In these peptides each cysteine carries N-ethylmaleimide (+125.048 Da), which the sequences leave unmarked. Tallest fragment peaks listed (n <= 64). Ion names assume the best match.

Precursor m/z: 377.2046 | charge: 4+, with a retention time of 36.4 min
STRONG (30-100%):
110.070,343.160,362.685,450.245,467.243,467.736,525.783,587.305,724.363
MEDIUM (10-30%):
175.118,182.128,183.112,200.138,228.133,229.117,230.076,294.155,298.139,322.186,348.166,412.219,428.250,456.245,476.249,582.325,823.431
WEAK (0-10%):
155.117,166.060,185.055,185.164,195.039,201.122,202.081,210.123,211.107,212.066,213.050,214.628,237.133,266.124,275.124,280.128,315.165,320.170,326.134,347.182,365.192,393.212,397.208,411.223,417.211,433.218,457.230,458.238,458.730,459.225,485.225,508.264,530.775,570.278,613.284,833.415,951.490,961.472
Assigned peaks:
ion	m/z
y1 +R	175.118
y2 +F	322.186
y3 +Q	450.245
y4 +H	587.305
y4²⁺	294.155
y5 +H	724.363
y5²⁺	362.685
y6 +V	823.431
y6²⁺	412.219
y7 +Q	951.490
y7²⁺	476.249
y8²⁺ +V	525.783
y9²⁺ +I	582.325
b2 +LD	229.117
b3 +N	343.160
b4 +I	456.245
y3-NH3	433.218
y4-NH3	570.278
y7-NH3²⁺	467.736
b2-H2O	211.107
b3-NH3	326.134
a2	201.122
a3	315.165
a4	428.250
int(NI-CO)	200.138
int(DN-CO)	202.081
int(NI)	228.133
int(DN)	230.076
int(VH)	237.133
int(HQ)	266.124
int(HH)	275.124
int(QVH)	365.192
imm. H	110.070
Match: LDNIVQVHHQFR [99%]
Molecular formula: C67H104N22O18
Error: -0.4 ppm
Explained intensity: 75%
Observed mass: 1504.789 Da
Stretches of unproven order: L1-D2

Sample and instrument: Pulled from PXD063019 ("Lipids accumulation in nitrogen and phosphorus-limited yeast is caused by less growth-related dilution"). Species listed for the study: Yarrowia lipolytica and Rhodotorula toruloides. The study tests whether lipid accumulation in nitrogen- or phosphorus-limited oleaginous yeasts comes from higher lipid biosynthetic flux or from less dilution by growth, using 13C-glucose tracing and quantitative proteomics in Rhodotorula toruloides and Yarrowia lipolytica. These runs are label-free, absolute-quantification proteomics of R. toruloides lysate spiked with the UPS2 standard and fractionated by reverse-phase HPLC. Recorded for this sample: strain: IFO0880; material: cells; method: label-free data-dependent acquisition, Orbitrap Fusion Lumos. The proteins had been digested by trypsin. Spectra were acquired by HCD fragmentation.